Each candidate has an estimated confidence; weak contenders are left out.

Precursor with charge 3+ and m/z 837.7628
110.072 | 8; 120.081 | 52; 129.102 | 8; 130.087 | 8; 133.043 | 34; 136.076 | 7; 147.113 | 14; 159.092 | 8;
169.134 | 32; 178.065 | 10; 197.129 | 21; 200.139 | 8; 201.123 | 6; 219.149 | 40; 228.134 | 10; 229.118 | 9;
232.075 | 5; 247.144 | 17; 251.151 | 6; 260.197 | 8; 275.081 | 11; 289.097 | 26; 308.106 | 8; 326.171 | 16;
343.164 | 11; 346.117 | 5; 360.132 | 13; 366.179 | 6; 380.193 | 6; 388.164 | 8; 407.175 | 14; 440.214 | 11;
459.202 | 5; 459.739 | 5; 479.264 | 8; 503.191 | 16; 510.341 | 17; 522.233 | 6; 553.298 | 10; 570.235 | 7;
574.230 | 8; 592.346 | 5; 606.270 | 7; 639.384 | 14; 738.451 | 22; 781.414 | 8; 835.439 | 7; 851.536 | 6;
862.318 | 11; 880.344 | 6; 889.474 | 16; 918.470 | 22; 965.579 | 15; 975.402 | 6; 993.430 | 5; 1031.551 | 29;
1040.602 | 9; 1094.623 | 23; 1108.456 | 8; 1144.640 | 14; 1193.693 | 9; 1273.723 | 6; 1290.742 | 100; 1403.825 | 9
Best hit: VFC(+57.02)QAC(+57.02)NIDIPVENIVEHIIK 0.99
Mods: carbamidomethylation on C3 and carbamidomethylation on C6; Chemical formula: C111H179N29O33S2; Theoretical neutral mass: 2510.2662 Da; Matched intensity: 80%; Backbone bonds with an ion: 16 of 20; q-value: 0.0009; Precursor neutral mass: 2510.267 Da
Interpreted peaks:
110.072 | 8 = imm. H; 120.081 | 52 = imm. F; 129.102 | 8 = y1-H2O; 130.087 | 8 = y1-NH3; 133.043 | 34 = imm. C(cam); 136.076 | 7 = unknown; 147.113 | 14 = y1; 159.092 | 8 = unknown;
169.134 | 32 = int(PV-CO); 178.065 | 10 = unknown; 197.129 | 21 = int(PV); 200.139 | 8 = int(NI-CO); 201.123 | 6 = int(ID-CO); 219.149 | 40 = a2; 228.134 | 10 = int(NI); 229.118 | 9 = int(ID);
232.075 | 5 = int(AC(+57.02)); 247.144 | 17 = b2; 251.151 | 6 = int(HI); 260.197 | 8 = y2; 275.081 | 11 = int(C(+57.02)N); 289.097 | 26 = int(C(+57.02)Q); 308.106 | 8 = int(FC(+57.02)); 326.171 | 16 = int(DIP);
343.164 | 11 = int(NID); 346.117 | 5 = int(AC(+57.02)N); 360.132 | 13 = int(C(+57.02)QA); 366.179 | 6 = int(VEH); 380.193 | 6 = int(EHI); 388.164 | 8 = int(C(+57.02)NI); 407.175 | 14 = b3; 440.214 | 11 = int(PVEN);
459.202 | 5 = int(AC(+57.02)NI); 459.739 | 5 = unknown; 479.264 | 8 = int(IVEH); 503.191 | 16 = int(C(+57.02)NID); 510.341 | 17 = y4; 522.233 | 6 = unknown; 553.298 | 10 = int(PVENI); 570.235 | 7 = unknown;
574.230 | 8 = unknown; 592.346 | 5 = unknown; 606.270 | 7 = b5; 639.384 | 14 = y5; 738.451 | 22 = y6; 781.414 | 8 = unknown; 835.439 | 7 = unknown; 851.536 | 6 = y7;
862.318 | 11 = unknown; 880.344 | 6 = b7; 889.474 | 16 = unknown; 918.470 | 22 = unknown; 965.579 | 15 = y8; 975.402 | 6 = unknown; 993.430 | 5 = b8; 1031.551 | 29 = unknown;
1040.602 | 9 = unknown; 1094.623 | 23 = y9; 1108.456 | 8 = b9; 1144.640 | 14 = unknown; 1193.693 | 9 = y10; 1273.723 | 6 = y11-NH3; 1290.742 | 100 = y11; 1403.825 | 9 = y12

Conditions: Species listed for the study: Spodoptera frugiperda and Trichoplusia ni. Experimental condition: strain: Sf21; material: cells; extract: tryptic peptides, high pH reversed-phase prefractionated; method: MaxQuant Andromeda peak list, HCD FTMS. enzyme=trypsin. Note that fragments of known charge are reported as if singly charged.